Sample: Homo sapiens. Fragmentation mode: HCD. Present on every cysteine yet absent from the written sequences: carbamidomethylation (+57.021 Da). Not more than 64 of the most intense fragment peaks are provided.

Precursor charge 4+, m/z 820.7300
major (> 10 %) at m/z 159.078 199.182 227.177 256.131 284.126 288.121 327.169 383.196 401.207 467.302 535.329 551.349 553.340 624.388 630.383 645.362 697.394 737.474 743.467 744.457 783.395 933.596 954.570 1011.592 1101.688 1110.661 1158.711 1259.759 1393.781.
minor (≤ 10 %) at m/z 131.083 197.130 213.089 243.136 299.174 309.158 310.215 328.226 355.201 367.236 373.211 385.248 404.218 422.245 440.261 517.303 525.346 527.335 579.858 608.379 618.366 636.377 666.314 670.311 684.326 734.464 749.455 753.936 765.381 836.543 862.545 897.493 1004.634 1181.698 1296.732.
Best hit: [+42.0106]-KSPALAFSLAATAQAAPRIITGPAPVLPPAALR
Assignment confidence: 85%
Alternatives: K[+42.0106]SPALAFSLAATAQAAPRIITGPAPVLPPAALR, probability 5%
Positional isomers that this scan does not fully resolve.
Mods: acetylation on the N-terminus
Molecular formula: C151H251N41O40
Bond coverage: 11 of 32
From protein: KH domain-containing RNA-binding protein QKI (QKI, Q96PU8)
Measured neutral mass: 3278.891 Da
Explained peaks, taking the likeliest candidate:
256.131,internal-SPA
310.215,internal-PVL
327.169,internal-TGPA
328.226,internal-IIT
355.201,b(3)
385.248,internal-IITG
467.302,y(9)++
527.335,y(5)
551.349,y(11)++
579.858,y(12)++
624.388,y(6)
630.383,y(13)++
734.464,y(15)-H2O++
737.474,y(7)
743.467,y(15)++
836.543,y(8)
933.596,y(9)
1004.634,y(10)
1101.688,y(11)
1158.711,y(12)
1259.759,y(13)